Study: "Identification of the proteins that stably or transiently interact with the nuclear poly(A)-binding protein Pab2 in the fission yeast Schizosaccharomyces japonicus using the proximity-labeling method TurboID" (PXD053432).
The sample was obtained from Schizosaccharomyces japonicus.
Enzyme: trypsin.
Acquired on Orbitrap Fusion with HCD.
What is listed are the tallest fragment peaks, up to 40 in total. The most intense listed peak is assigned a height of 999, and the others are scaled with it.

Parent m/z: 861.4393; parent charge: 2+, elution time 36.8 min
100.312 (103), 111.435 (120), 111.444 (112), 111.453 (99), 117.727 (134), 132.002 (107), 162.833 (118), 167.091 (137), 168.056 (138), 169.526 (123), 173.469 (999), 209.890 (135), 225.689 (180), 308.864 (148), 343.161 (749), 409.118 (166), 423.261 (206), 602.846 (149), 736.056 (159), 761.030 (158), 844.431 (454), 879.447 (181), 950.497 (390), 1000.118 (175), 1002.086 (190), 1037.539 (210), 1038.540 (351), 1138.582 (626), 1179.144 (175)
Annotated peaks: 423.26 [y3 +YLK], 879.45 [y7], 950.50 [y8 +A], 1037.54 [y9 +S], 1138.58 [y10 +T], 343.16 [b3 +IND]
Call: INDLQTSANNDIYLK, 0.90
Molecular formula: C74H120N20O27
Calculated mass: 1720.8632 Da
Precursor error: +0.5 ppm
Matched intensity: 34%
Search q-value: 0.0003
Order not fixed by the main ion series: I1-D3, L4-Q5, N9-I12, Y13-K15